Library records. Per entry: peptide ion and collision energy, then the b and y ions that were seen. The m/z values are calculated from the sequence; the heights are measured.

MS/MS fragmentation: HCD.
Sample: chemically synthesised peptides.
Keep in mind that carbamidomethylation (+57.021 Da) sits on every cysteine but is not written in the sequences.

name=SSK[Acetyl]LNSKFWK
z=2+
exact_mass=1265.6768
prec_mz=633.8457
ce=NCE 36
|m/e|I|label|
|-----|-----|-----|
|147.113|66|y1|
|175.071|17|b2|
|330.172|24|b6++|
|333.192|74|y2|
|345.177|100|b3|
|405.219|3|y6++|
|458.261|17|b4|
|461.761|1|y7++|
|480.261|66|y3|
|546.814|31|y8++|
|590.330|53|y9++|
|608.355|18|y4|
|659.336|6|b6|
|695.388|34|y5|
|787.431|4|b7|
|809.430|91|y6|
|922.515|87|y7|
|934.499|24|b8|
|1092.620|20|y8|
|1120.579|4|b9|
//

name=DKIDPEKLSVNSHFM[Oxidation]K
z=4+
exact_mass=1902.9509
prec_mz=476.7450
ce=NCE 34
|m/e|I|label|
|-----|-----|-----|
|147.113|33|y1|
|244.129|37|b2|
|289.641|10|y4++|
|294.148|13|y2|
|333.157|7|y5++|
|349.671|1|b6++|
|357.213|29|b3|
|375.877|2|b10+++|
|390.179|10|y6++|
|402.882|5|y10+++|
|439.713|11|y7++|
|441.217|23|y3|
|445.896|1|y11+++|
|472.240|99|b4|
|478.247|100|y12+++|
|483.229|25|y8++|
|488.588|2|b13+++|
|513.777|3|b9++|
|516.589|7|y13+++|
|539.771|17|y9++|
|554.284|6|y14+++|
|563.311|4|b10++|
|569.293|5|b5|
|578.276|9|y4|
|596.982|1|y15+++|
|603.819|16|y10++|
|620.333|2|b11++|
|665.308|7|y5|
|668.340|7|y11++|
|698.336|9|b6|
|716.866|14|y12++|
|774.380|4|y13++|
|779.350|12|y6|
|826.430|3|b7|
|878.419|3|y7|
|879.430|2|b15++|
|965.451|7|y8|
|1078.535|3|y9|
//

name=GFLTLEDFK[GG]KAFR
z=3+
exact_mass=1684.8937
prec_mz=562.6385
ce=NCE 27
|m/e|I|label|
|-----|-----|-----|
|175.119|1|y1|
|205.097|19|b2|
|261.163|1|y4++|
|318.181|7|b3|
|322.187|1|y2|
|393.224|2|y3|
|419.229|4|b4|
|455.767|4|y6++|
|513.280|5|y7++|
|521.319|2|y4|
|577.801|20|y8++|
|634.343|39|y9++|
|684.867|100|y10++|
|741.409|66|y11++|
|763.457|1|y5|
|910.526|2|y6|
|1025.553|2|y7|
|1154.595|2|y8|
//

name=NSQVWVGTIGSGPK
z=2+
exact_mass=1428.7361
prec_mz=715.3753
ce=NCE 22
|m/e|I|label|
|-----|-----|-----|
|202.082|6|b2|
|244.166|1|y2|
|301.187|4|y3|
|330.141|46|b3|
|388.219|5|y4|
|429.209|64|b4|
|445.241|13|y5|
|558.325|9|y6|
|614.838|14|y12++|
|615.289|21|b5|
|658.354|5|y13++|
|659.372|9|y7|
|714.357|28|b6|
|716.394|89|y8|
|771.378|3|b7|
|815.462|48|y9|
|872.426|2|b8|
|985.510|2|b9|
|1001.541|100|y10|
|1100.610|34|y11|
|1228.668|3|y12|
//

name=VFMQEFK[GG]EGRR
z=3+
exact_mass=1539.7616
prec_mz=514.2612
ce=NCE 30
|m/e|I|label|
|-----|-----|-----|
|175.119|3|y1|
|247.144|8|b2|
|453.749|5|y6++|
|518.270|7|y7++|
|582.299|21|y8++|
|647.820|100|y9++|
|721.354|55|y10++|
//

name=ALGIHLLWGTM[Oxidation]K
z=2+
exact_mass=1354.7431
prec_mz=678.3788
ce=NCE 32
|m/e|I|label|
|-----|-----|-----|
|147.113|27|y1|
|185.128|34|b2|
|242.150|100|b3|
|294.148|29|y2|
|355.234|10|b4|
|395.196|11|y3|
|452.217|37|y4|
|492.293|71|b5|
|501.266|75|y8++|
|557.807|6|y9++|
|586.318|29|y10++|
|605.377|82|b6|
|638.297|59|y5|
|642.860|13|y11++|
|718.461|55|b7|
|751.381|61|y6|
|864.465|52|y7|
|904.540|29|b8|
|961.562|23|b9|
|1001.524|74|y8|
|1062.609|16|b10|
|1114.608|5|y9|
|1171.629|22|y10|
|1209.645|3|b11|
//

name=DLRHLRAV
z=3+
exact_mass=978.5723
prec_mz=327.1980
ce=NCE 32
|m/e|I|label|
|-----|-----|-----|
|118.086|12|y1|
|189.123|10|y2|
|298.187|29|y5++|
|318.185|11|b5++|
|345.224|47|y3|
|376.238|40|y6++|
|385.219|35|b3|
|432.780|23|y7++|
|458.309|100|y4|
|522.278|21|b4|
|595.367|30|y5|
|635.362|7|b5|
//

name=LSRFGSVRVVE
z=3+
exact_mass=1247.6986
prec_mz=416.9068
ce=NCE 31
|m/e|I|label|
|-----|-----|-----|
|148.060|13|y1|
|201.123|2|b2|
|247.129|2|y2|
|357.224|1|b3|
|452.262|36|b8++|
|501.796|11|b9++|
|502.298|11|y4|
|504.293|3|b4|
|524.799|5|y9++|
|551.330|6|b10++|
|561.314|1|b5|
|568.315|100|y10++|
|601.367|3|y5|
|648.346|2|b6|
|688.399|2|y6|
|745.420|4|y7|
|747.415|1|b7|
|892.489|5|y8|
//

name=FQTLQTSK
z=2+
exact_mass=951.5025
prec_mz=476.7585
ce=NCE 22
|m/e|I|label|
|-----|-----|-----|
|147.113|2|y1|
|234.145|3|y2|
|276.134|48|b2|
|335.193|5|y3|
|377.182|4|b3|
|403.224|4|y7++|
|463.251|4|y4|
|576.335|12|y5|
|677.383|100|y6|
|805.441|6|y7|
//

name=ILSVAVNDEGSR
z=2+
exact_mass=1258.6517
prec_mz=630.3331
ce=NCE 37
|m/e|I|label|
|-----|-----|-----|
|175.119|12|y1|
|227.175|51|b2|
|262.151|2|y2|
|314.207|19|b3|
|319.172|26|y3|
|448.215|59|y4|
|563.242|11|y5|
|677.285|40|y6|
|776.353|45|y7|
|847.390|86|y8|
|946.459|22|y9|
|1033.491|100|y10|
|1146.575|10|y11|
//

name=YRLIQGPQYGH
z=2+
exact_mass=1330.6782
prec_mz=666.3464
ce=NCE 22
|m/e|I|label|
|-----|-----|-----|
|156.077|98|y1|
|213.098|59|y2|
|320.172|9|b2|
|376.162|41|y3|
|433.256|4|b3|
|478.769|3|b8++|
|546.340|39|b4|
|560.301|7|b9++|
|588.812|10|b10++|
|601.273|18|y5|
|658.294|70|y6|
|674.398|64|b5|
|731.420|20|b6|
|786.353|19|y7|
|899.437|6|y8|
|956.531|43|b8|
|1012.521|13|y9|
|1119.595|54|b9|
|1176.616|100|b10|
//

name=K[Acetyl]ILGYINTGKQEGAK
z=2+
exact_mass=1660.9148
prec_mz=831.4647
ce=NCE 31
|m/e|I|label|
|-----|-----|-----|
|147.113|12|y1|
|218.150|2|y2|
|275.171|14|y3|
|284.197|82|b2|
|397.281|27|b3|
|404.214|5|y4|
|454.302|12|b4|
|532.273|14|y5|
|604.817|6|y11++|
|617.366|20|b5|
|633.328|16|y12++|
|660.367|6|y6|
|689.870|59|y13++|
|717.389|27|y7|
|746.412|13|y14++|
|818.437|28|y8|
|932.480|64|y9|
|1045.564|68|y10|
|1208.627|28|y11|
|1265.648|97|y12|
|1378.733|100|y13|
|1387.758|11|b12|
//

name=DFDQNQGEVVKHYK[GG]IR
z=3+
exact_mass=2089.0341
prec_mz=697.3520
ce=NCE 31
|m/e|I|label|
|-----|-----|-----|
|175.119|16|y1|
|263.103|63|b2|
|288.203|8|y2|
|378.130|30|b3|
|415.735|19|y5++|
|479.783|12|y6++|
|506.188|7|b4|
|529.317|10|y7++|
|530.341|19|y3|
|578.851|19|y8++|
|620.231|7|b5|
|643.372|7|y9++|
|671.883|79|y10++|
|693.404|48|y4|
|735.912|31|y11++|
|792.934|80|y12++|
|830.463|76|y5|
|856.963|34|y13++|
|914.477|100|y14++|
|958.558|37|y6|
|1057.626|19|y7|
|1156.695|10|y8|
|1285.738|3|y9|
|1342.759|8|y10|
//